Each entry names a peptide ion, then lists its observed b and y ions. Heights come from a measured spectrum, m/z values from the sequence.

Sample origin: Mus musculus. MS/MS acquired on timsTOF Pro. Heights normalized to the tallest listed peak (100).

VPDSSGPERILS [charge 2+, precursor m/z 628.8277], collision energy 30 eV
'312.155' '85' (b3)
'399.187' '100' (b4)
'486.219' '69' (b5)
'714.414' '55' (y6)
'769.336' '53' (b8)
'771.436' '47' (y7)
'858.468' '82' (y8)
'925.437' '59' (b9)
'945.500' '91' (y9)
'1038.521' '27' (b10)
'1060.527' '54' (y10)

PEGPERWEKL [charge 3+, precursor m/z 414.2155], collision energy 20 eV
'333.664' '17' (b6++)
'389.239' '22' (y3)
'426.704' '48' (b7++)
'479.261' '48' (y7++)
'491.225' '40' (b8++)
'507.772' '100' (y8++)
'510.219' '27' (b5)
'555.272' '86' (b9++)
'572.293' '99' (y9++)
'575.319' '29' (y4)
'731.420' '47' (y5)
'852.400' '5' (b7)
'860.462' '47' (y6)
'957.515' '19' (y7)
'981.442' '22' (b8)

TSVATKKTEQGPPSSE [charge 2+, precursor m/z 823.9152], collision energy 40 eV
'359.193' '43' (b4)
'419.177' '83' (y4)
'516.230' '53' (y5)
'573.251' '59' (y6)
'701.310' '23' (y7)
'716.430' '100' (b7)
'817.478' '39' (b8)
'931.400' '59' (y9)
'946.520' '56' (b9)
'1059.495' '58' (y10)
'1074.579' '67' (b10)